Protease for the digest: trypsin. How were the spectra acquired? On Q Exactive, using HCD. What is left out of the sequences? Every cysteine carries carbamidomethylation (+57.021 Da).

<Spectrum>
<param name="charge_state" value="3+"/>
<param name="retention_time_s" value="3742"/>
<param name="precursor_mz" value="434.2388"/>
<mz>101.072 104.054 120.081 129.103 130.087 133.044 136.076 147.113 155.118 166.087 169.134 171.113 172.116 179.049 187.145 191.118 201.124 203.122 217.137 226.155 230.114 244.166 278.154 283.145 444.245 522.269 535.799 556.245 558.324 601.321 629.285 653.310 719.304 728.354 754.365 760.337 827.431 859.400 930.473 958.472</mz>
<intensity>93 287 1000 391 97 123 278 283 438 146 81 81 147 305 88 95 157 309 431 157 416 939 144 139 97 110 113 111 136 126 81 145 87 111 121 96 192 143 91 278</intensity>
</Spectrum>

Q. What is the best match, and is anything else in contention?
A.
  VMELRDDVVPK (prob. 0.99)

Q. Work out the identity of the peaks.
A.
m/z 104.05: Imm-M
m/z 129.10: y1-18
m/z 130.09: y1-17
m/z 147.11: y1
m/z 203.12: a2
m/z 226.16: y2-18
m/z 244.17: y2
m/z 535.80: y9(2+)
m/z 601.32: y10(2+)
m/z 859.40: b7
m/z 930.47: a8
m/z 958.47: b8

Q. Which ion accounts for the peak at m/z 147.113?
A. At m/z 147.113: y1, corresponding to the last residue (K), charge 1+.

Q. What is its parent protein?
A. Peptidyl-prolyl cis-trans isomerase (NEMVEDRAFT_v1g237586, A7SXN2), residues 20 to 30.

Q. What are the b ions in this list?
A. b7 and b8.

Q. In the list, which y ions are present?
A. y1, y2, y9 and y10.